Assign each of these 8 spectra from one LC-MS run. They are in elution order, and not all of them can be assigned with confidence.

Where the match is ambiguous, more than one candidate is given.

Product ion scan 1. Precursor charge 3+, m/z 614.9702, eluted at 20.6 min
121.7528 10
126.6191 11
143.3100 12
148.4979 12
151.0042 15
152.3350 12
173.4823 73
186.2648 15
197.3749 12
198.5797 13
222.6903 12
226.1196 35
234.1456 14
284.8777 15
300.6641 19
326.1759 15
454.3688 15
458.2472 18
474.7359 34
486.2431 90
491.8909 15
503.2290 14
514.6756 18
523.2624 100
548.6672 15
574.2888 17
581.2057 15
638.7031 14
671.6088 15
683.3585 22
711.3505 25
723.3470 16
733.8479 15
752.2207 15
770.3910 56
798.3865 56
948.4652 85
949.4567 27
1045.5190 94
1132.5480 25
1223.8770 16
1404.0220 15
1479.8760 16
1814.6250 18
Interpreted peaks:
y2: 234.1456
y7: 723.3470
y9: 948.4652
y9^2+: 474.7359
y10: 1045.5190
y10^2+: 523.2624
y11: 1132.5480
b4: 486.2431
b6: 711.3505
b7: 798.3865
a4: 458.2472
a6: 683.3585
a7: 770.3910
int. PQ: 226.1196
Candidate sequences: {"SRQNPQSPPQDSSVTSK": "90%"}
Mods: none
From protein: Protein deacetylase HDAC6 (HDAC6, Q9UBN7)
Order taken from the database: S1-N4, P5-Q6, P9-Q10, D11-T15, S16-K17

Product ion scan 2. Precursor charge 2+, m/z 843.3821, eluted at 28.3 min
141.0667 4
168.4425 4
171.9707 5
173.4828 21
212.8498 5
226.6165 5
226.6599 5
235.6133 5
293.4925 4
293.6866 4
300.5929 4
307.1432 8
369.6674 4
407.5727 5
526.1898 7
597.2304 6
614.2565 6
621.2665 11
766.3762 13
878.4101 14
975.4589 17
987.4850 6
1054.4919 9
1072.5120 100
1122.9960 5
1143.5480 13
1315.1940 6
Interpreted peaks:
y2: 307.1432
y5: 621.2665
y8: 878.4101
y9: 975.4589
y10: 1072.5120
y11: 1143.5480
b6: 614.2565
y10-H2O: 1054.4919
b5-NH3: 526.1898
b6-NH3: 597.2304
Candidate sequences: {"ADNNQAPPGSIAQDC(cam)K": "90%"}
Mods: carbamidomethylation on C15
From protein: Double-stranded RNA-binding protein Staufen homolog 2 (STAU2, Q9NUL3)
Order taken from the database: A1-Q5, G9-I11, A12-D14, C15-K16

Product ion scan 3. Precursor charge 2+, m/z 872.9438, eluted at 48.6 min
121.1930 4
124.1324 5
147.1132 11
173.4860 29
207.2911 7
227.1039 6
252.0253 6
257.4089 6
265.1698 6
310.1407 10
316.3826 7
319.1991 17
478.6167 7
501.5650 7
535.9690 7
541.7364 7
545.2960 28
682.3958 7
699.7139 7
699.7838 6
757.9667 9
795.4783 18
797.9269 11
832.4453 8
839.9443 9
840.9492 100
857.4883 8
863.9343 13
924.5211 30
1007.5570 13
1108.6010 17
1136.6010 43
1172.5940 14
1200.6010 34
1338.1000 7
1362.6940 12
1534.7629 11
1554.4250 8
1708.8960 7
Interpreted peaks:
y1: 147.1132
y3: 319.1991
y5: 545.2960
b6: 682.3958
b7: 795.4783
b8: 924.5211
b10: 1200.6010
b9-CH4SO: 1007.5570
b10-CH4SO: 1136.6010
b12-CH4SO: 1362.6940
prec-CH4SO^2+: 840.9492
Candidate sequences: {"SPVRELLEM(ox)EPETAK": "90%"}
Mods: oxidation on M9
From protein: Endoribonuclease Dicer (DICER1, Q9UPY3)
Order taken from the database: S1-L6, M9-E10, P11-E12, T13-A14

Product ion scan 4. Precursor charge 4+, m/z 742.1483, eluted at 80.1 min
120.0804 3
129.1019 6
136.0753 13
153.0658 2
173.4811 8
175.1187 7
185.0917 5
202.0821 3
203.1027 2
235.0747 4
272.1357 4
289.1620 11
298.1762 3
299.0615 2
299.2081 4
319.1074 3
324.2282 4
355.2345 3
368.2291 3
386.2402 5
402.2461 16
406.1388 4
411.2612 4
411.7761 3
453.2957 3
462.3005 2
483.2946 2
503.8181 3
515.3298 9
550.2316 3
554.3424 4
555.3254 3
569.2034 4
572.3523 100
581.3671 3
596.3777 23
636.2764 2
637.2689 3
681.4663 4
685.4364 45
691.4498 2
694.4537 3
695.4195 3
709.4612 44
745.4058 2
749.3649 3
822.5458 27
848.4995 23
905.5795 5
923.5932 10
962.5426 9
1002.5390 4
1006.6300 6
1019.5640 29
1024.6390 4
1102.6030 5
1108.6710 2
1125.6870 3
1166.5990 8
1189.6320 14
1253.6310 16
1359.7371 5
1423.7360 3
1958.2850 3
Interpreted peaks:
y1: 175.1187
y2: 289.1620
y3: 402.2461
y4: 515.3298
y5: 572.3523
y6: 685.4364
y7: 848.4995
y8: 962.5426
y9: 1019.5640
y10: 1166.5990
y11: 1253.6310
y13: 1423.7360
b3: 299.2081
b4: 386.2402
b5: 483.2946
b6: 596.3777
b7: 709.4612
b7^2+: 355.2345
b8: 822.5458
b8^2+: 411.7761
b9: 923.5932
b9^2+: 462.3005
b10: 1024.6390
b11: 1125.6870
y2-NH3: 272.1357
y5-NH3: 555.3254
y10-CH4SO: 1102.6030
y11-CH4SO: 1189.6320
y13-CH4SO: 1359.7371
b4-H2O: 368.2291
b7-H2O: 691.4498
b9-H2O: 905.5795
b9-H2O^2+: 453.2957
b10-H2O: 1006.6300
b10-H2O^2+: 503.8181
b11-NH3: 1108.6710
b11-H2O^2+: 554.3424
a7: 681.4663
int. SP: 185.0917
int. NS: 202.0821
int. TT: 203.1027
int. SM(ox): 235.0747
int. SPL: 298.1762
int. M(ox)GN: 319.1074
int. PLL: 324.2282
int. SM(ox)GN: 406.1388
int. SPLL: 411.2612
Y immonium: 136.0753
Candidate sequences: {"KAVSPLLLTTTNSSEGLSM(ox)GNYIGLINR": "99%"}
Mods: oxidation on M19
From protein: Interferon-induced, double-stranded RNA-activated protein kinase (EIF2AK2, P19525)
Order taken from the database: K1-V3, N12-E15, G16-L17

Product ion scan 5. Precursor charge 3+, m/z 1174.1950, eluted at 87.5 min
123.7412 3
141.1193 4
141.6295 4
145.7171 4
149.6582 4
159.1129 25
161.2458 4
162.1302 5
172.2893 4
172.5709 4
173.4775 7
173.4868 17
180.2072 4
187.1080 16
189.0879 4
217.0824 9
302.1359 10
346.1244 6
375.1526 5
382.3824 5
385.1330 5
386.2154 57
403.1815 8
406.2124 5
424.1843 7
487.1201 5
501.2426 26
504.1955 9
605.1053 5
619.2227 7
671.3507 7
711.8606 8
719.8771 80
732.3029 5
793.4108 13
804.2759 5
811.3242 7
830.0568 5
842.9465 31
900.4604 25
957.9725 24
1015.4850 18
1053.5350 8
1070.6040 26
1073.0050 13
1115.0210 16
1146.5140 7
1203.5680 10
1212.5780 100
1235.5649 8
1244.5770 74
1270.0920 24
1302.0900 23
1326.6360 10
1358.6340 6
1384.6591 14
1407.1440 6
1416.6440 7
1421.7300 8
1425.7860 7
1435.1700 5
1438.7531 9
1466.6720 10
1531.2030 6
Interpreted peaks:
y4: 386.2154
y5: 501.2426
y12^2+: 671.3507
y13: 1438.7531
y13^2+: 719.8771
y14^2+: 793.4108
y15^2+: 842.9465
y16^2+: 900.4604
y17^2+: 957.9725
y18^2+: 1015.4850
y19^2+: 1073.0050
y20^2+: 1146.5140
y22^2+: 1244.5770
y23^2+: 1302.0900
y24^2+: 1358.6340
y26^2+: 1466.6720
y27^2+: 1531.2030
b2: 187.1080
b3: 302.1359
b4: 403.1815
y13-NH3: 1421.7300
y22-CH4SO^2+: 1212.5780
y22-H2O^2+: 1235.5649
y23-CH4SO^2+: 1270.0920
y24-CH4SO^2+: 1326.6360
y25-H2O^2+: 1407.1440
a2: 159.1129
int. DT-CO: 189.0879
int. DT: 217.0824
int. ETD: 346.1244
int. PDDG: 385.1330
Candidate sequences: {"SVDTGETDIDPVM(ox)DDDDVFPPYVLRPDDGGPR": "99%"}
Mods: oxidation on M13
From protein: Endoribonuclease Dicer (DICER1, Q9UPY3)
Order taken from the database: S1-V2, T7-D8, P11-V12, P21-D27, G29-R32

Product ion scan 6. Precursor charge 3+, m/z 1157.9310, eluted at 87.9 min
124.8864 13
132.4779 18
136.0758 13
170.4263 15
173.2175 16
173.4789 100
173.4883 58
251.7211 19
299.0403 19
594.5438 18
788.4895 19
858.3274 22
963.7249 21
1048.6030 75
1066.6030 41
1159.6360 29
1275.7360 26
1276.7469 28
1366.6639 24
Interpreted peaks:
y7: 788.4895
y9: 1048.6030
y11: 1275.7360
b9: 1066.6030
y10-NH3: 1159.6360
Y immonium: 136.0758
y11 isotope: 1276.7469
Candidate sequences: {"KLVQTYSVFPNQDEM(ox)SDVVVQPYNSLLTLK": "60%", "something unlisted": "40%"}

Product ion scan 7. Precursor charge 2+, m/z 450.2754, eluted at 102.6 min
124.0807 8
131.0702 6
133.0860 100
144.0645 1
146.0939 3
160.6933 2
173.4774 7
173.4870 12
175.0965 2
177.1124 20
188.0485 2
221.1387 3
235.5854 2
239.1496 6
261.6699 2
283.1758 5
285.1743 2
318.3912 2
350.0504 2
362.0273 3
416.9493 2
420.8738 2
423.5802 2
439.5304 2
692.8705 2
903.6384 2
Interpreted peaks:
b3: 283.1758
Candidate sequences: {"KGPSVQKR": "60%", "something unlisted": "40%"}

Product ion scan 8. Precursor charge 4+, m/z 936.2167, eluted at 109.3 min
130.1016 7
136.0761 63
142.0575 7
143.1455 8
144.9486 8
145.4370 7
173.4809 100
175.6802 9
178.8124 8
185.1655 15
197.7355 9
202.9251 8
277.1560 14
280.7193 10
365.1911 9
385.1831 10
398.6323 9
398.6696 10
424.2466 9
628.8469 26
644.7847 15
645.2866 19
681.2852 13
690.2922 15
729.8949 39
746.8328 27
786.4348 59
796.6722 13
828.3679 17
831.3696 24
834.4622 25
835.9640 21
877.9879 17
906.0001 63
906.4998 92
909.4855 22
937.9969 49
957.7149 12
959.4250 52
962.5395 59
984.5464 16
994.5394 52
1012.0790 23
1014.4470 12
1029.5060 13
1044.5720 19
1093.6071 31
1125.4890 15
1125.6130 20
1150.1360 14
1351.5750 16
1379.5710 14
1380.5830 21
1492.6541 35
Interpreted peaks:
y6: 834.4622
y10^2+: 628.8469
y12^2+: 729.8949
y13^2+: 786.4348
y14^2+: 835.9640
y15^2+: 909.4855
y16^2+: 937.9969
y17^2+: 994.5394
y19^2+: 1125.6130
b7: 831.3696
b8: 959.4250
b11: 1379.5710
b11^2+: 690.2922
b12: 1492.6541
b12^2+: 746.8328
b13^2+: 828.3679
y8-NH3: 1029.5060
y16-CH4SO^2+: 906.0001
y17-CH4SO^2+: 962.5395
y19-CH4SO^2+: 1093.6071
b11-H2O^2+: 681.2852
a11: 1351.5750
int. YL: 277.1560
Y immonium: 136.0761
y16-CH4SO^2+ isotope: 906.4998
b11 isotope: 1380.5830
Candidate sequences: {"DSYPRPDQPC(cam)YLYVIGM(ox)VLTTPLPDELNFRR": "90%"}
Mods: carbamidomethylation on C10 and oxidation on M17
From protein: Endoribonuclease Dicer (DICER1, Q9UPY3)
Order taken from the database: D1-D7, P9-Y11, P22-D25, E26-R31

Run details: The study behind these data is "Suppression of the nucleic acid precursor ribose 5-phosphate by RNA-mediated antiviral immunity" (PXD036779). The sample under study is from Homo sapiens. The study asks how the antiviral kinase PKR changes host glucose metabolism, and proposes that it phosphorylates and inhibits ribose 5-phosphate isomerase A (RPIA). In this proteomics part, split-Venus-tagged RPIA was co-expressed in PKR-suppressed HEK293 cells with either wild-type PKR or kinase-dead PKR (K296R). Complexes were captured by GFP-Trap to map phosphorylated residues. The digestion used trypsin. Note that the instrument was Orbitrap Fusion.